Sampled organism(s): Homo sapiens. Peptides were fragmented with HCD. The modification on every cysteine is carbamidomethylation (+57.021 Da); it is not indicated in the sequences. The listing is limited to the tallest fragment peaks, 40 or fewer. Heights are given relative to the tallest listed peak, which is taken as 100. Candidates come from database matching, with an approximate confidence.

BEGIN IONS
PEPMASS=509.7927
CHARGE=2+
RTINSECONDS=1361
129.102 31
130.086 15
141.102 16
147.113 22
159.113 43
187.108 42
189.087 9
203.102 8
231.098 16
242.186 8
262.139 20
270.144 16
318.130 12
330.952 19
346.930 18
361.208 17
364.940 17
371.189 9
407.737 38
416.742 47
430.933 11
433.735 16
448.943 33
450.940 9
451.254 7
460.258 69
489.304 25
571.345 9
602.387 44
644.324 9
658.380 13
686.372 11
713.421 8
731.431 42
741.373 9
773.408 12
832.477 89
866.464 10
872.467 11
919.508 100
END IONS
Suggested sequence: VSTEIKVDK
Confidence: 99%
Modifications: none; Error: +0.2 ppm; Cleavages seen: 8 of 8; Species: Homo sapiens; Neutral mass: 1017.571 Da; Residues whose order the peaks leave open: none
Peak annotations: 919.508 -> y8; 832.477 -> y7; 460.258 -> y8^2; 416.742 -> y7^2; 602.387 -> y5; 159.113 -> a2; 187.108 -> b2; 731.431 -> y6; 407.737 -> y7-18^2; 129.102 -> y1-18; 489.304 -> y4; 147.113 -> y1; 262.139 -> y2; 361.208 -> y3; 231.098 -> int TE; 270.144 -> b3-18; 130.086 -> y1-17; 658.380 -> b6; 318.130 -> int STE; 872.467 -> b8; 189.087 -> int ST; 242.186 -> int IK; 713.421 -> y6-18; 203.102 -> int TE-28; 451.254 -> y8-18^2